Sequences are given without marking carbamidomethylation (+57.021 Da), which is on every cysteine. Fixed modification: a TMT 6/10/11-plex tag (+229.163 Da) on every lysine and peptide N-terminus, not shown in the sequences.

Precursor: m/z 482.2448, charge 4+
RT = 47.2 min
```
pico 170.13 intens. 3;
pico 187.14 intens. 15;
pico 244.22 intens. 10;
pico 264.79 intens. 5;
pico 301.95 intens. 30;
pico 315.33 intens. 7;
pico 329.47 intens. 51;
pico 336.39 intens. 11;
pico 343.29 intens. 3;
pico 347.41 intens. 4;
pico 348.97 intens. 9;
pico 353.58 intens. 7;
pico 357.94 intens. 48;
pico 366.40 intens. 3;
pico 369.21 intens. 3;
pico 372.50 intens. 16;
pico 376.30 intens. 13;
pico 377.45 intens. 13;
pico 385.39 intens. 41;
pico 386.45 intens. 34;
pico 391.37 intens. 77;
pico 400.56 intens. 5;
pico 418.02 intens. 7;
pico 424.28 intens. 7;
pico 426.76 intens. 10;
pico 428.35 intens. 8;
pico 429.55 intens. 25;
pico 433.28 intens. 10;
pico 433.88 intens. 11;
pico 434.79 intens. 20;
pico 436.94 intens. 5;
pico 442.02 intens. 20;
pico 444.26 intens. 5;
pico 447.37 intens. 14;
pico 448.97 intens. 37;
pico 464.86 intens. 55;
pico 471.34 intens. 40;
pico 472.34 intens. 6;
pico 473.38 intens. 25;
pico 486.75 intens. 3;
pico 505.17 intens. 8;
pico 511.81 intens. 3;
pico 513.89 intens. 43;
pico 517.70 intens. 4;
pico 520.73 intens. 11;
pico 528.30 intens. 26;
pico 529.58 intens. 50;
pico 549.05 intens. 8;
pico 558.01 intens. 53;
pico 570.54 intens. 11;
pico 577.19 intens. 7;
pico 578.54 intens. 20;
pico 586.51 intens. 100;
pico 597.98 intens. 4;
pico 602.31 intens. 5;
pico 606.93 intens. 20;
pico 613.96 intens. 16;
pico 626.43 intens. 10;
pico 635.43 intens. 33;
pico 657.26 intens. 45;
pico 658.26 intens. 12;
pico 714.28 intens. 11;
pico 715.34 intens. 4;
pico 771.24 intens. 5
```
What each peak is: 376.30 y(1) | 505.17 y(2) | 602.31 y(3) | 301.95 y(3)++ | 434.79 y(5)++ | 513.89 y(7)++ | 578.54 y(8)++ | 606.93 y(9)++ | 635.43 y(10)++ | 343.29 b(1) | 471.34 b(3) | 528.30 b(4) | 657.26 b(5) | 714.28 b(6) | 771.24 b(7) | 336.39 y(4)-H3PO4++ | 464.86 y(7)-H3PO4++ | 558.01 y(9)-H3PO4++ | 586.51 y(10)-H3PO4++ | 626.43 y(10)-H2O++ | 520.73 b(10)-H2O++ | 613.96 b(12)-H3PO4++ | 315.33 a(1) | 529.58 b(10)++ or y(8)-H3PO4++ | 472.34 b(3) 13C | 658.26 b(5) 13C | 715.34 b(6) 13C
Best hit: LGAGEGGEASVS(ph)PEK (0.95)
PTMs: phosphorylation on S12; Chemical formula: C73[13C]8H135N18[15N]2O31P; Calculated monoisotopic mass: 1924.9549 Da; Mass error: -2.5 ppm; Protein: Treacle protein (TCOF1, Q13428); Species: Homo sapiens; Order taken from the database: G2-A3, A9-S10, V11-S12

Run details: The sample is from Homo sapiens. Nuclear/cytosolic fractionation; LysC/trypsin digestion, TMT labelling and pooling, Fe-NTA phosphopeptide enrichment, high-pH reversed-phase fractionation (6 fractions); nanoLC on Accucore150 C18, Orbitrap Fusion Lumos, SPS-MS3 TMT. Sample conditions: strain: HEK293T; material: cells; extract: phosphopeptide enrichment (Fe-NTA); fraction: 2. Enzyme used for proteolysis: trypsin. Run on Orbitrap Fusion Lumos, fragmented with CID. The fragment scans are low resolution (about ±0.5 m/z).